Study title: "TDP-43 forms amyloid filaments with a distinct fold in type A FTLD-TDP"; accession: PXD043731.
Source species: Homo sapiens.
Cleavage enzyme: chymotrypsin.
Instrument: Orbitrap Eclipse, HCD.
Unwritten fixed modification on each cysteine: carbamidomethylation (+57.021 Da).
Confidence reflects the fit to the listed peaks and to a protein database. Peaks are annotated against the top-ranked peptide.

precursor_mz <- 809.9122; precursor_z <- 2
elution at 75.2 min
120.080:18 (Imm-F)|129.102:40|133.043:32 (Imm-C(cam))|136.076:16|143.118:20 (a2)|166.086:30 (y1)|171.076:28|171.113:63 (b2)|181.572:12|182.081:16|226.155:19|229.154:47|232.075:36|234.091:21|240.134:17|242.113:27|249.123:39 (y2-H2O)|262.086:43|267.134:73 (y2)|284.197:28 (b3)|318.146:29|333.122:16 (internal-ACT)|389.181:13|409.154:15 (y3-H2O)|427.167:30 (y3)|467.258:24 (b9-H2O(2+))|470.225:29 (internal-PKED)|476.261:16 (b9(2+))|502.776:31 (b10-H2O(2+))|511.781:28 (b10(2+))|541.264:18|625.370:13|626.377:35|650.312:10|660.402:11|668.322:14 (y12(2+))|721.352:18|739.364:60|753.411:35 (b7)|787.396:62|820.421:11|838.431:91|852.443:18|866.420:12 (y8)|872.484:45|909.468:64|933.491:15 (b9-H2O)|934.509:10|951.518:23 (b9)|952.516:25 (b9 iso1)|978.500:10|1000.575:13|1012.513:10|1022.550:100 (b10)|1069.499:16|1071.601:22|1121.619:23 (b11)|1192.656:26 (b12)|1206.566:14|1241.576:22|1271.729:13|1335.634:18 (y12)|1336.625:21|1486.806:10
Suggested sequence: VALPKEDPTAVACTF 99%
Chemical formula: C72H115N17O23S; Calculated monoisotopic mass: 1617.8072 Da; Backbone bonds with an ion: 9 of 14; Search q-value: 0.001; Precursor neutral mass: 1617.810 Da